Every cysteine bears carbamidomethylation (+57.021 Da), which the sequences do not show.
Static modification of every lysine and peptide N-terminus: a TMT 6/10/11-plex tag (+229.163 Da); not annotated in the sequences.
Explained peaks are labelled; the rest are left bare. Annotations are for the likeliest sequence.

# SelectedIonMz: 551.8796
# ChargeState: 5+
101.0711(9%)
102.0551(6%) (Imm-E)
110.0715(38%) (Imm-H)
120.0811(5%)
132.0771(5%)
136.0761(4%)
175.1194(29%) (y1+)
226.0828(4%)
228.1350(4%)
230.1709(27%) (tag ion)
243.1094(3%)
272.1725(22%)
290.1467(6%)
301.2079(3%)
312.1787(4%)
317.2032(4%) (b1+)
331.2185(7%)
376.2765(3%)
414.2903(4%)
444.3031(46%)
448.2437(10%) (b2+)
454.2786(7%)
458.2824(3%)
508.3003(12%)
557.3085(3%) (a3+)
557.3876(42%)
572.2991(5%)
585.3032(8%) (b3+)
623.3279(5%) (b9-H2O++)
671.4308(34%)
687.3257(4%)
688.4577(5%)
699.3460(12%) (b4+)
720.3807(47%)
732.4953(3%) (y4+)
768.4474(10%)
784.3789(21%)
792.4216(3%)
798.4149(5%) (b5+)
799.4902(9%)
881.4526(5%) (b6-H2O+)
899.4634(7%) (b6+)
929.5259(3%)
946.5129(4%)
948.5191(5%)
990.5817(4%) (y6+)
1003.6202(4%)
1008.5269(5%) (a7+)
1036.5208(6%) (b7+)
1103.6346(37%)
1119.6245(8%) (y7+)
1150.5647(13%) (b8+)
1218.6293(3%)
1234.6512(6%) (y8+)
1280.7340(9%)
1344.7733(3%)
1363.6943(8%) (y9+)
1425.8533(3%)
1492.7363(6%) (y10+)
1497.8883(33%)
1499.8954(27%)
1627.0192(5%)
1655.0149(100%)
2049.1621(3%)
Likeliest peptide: SMHNVTHNLEEDEEEVTKR (0.99)
Mods: only the fixed ones; Chemical formula: C109[13C]8H189N31[15N]2O41S; Theoretical neutral mass: 2754.3649 Da; Precursor error: -1.2 ppm; Intensity explained: 28%; Backbone bonds with an ion: 15 of 18; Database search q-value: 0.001; Residues whose order the peaks leave open: V16-K18

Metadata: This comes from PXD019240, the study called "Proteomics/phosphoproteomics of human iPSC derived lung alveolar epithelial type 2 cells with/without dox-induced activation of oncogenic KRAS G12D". Sample source (organism): Homo sapiens. Sample conditions: strain: iPSC line with NKX2-1 GFP and SFTPC tdTomato reporters; material: iPSC-derived alveolar epithelial type 2 cells; genotype: doxycycline-inducible KRAS G12D in AAVS1; extract: whole proteome; tmt mix: doxycycline vs vehicle. The digestion used trypsin. The experiment used Q Exactive HF-X as its mass spectrometer. Note that fragments of known charge are reported as if singly charged.